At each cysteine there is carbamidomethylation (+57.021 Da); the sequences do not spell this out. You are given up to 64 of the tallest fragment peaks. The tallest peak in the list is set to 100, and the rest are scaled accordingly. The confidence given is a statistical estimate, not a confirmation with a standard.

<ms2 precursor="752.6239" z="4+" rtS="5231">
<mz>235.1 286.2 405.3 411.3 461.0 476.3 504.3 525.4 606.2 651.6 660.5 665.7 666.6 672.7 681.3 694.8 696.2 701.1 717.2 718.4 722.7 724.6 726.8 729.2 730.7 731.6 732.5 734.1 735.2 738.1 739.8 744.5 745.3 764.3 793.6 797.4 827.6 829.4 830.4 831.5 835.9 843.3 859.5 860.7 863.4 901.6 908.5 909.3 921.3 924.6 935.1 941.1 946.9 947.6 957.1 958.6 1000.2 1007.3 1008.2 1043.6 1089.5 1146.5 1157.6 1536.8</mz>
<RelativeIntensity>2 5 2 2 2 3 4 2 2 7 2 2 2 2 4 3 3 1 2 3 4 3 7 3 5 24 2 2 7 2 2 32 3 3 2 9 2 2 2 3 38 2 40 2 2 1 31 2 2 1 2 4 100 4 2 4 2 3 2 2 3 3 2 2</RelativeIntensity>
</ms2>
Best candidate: GIDFADVIYVVHYDVPTEFETWVHR
Conf.: very strong
Modified residues: none
Formula: C142H199N33O40
Error: +3.7 ppm
Intensity explained: 59%
Protein: ATP-dependent RNA helicase (Tb10.6k15.3650, Q38AQ5)
Residues: 425-449
Species: Trypanosoma brucei
Measured neutral mass: 3006.466 Da
Peak identities: [(286.2, "b3"), (476.3, "a5"), (504.3, "b5"), (651.6, "y10^2"), (681.3, "y5-NH3"), (718.4, "b7"), (764.3, "y18^3"), (797.4, "y19^3"), (831.5, "b8"), (835.9, "y20^3"), (859.5, "y21^3"), (908.5, "y14^2 or y22^3"), (946.9, "y23^3")]

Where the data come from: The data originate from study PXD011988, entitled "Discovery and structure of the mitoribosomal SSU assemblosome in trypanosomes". Sample organism: Trypanosoma brucei brucei TREU927. Recorded for this sample: strain: TREU927; material: affinity-purified mitoribosomal small subunit assembly intermediate. Proteins were cut into peptides with trypsin. The instrument was LTQ Orbitrap Elite. Fragments were measured at unit resolution, so match them within 0.5 m/z.